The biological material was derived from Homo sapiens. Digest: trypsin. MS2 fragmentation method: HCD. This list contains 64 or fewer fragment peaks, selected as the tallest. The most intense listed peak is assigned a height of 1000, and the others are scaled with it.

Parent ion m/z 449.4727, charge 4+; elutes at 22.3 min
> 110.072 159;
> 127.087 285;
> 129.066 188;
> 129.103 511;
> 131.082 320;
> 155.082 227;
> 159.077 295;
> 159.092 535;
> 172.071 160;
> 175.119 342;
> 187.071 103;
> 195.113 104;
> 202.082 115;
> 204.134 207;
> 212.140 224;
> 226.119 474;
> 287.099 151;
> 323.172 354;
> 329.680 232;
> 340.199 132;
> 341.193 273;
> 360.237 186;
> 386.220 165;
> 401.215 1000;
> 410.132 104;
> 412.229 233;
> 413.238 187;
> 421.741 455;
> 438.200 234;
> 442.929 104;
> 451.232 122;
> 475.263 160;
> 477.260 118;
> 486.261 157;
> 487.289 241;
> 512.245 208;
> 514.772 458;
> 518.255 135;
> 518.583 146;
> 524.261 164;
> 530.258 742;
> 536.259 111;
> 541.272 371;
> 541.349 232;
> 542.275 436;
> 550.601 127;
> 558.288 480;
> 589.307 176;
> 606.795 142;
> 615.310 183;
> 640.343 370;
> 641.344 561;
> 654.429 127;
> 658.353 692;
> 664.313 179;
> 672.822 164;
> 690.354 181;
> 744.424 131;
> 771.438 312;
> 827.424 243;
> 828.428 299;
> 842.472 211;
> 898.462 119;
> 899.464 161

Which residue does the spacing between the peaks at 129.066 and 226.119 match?
Taking the difference yields 97.053, in agreement with proline (P), residue mass 97.053.

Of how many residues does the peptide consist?
17 residues.

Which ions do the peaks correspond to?
y1 +R 175.119, y3 +PE 401.215, y4 +E 530.258, y5 +K 658.353, y5^2+ 329.680, y6 +L 771.438, y6^2+ 386.220, y7 +A 842.472, y7^2+ 421.741, y8^2+ +E 486.261, y9^2+ +G 514.772, y10^2+ +S 558.288, y11^2+ +N 615.310, y12^2+ +D 672.822, b2 +AG 129.066, b3 +P 226.119, b4 +P 323.172, b5 +Q 451.232, y4-H2O 512.245, y5-H2O 640.343, y8-H2O^2+ 477.260, y11-NH3^2+ 606.795, y12-NH3^2+ 664.313, internal-GP-CO 127.087, internal-GP 155.082, internal-GE-CO 159.077, internal-GE 187.071, internal-PP 195.113, internal-NS 202.082, internal-PPQD 438.200

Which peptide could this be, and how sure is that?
{"AGPPQDNSGEALKEPER": "secure, 99%"}

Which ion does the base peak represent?
Assignment for m/z 401.215: y3, i.e. the last 3 residues (PER), charge 1+.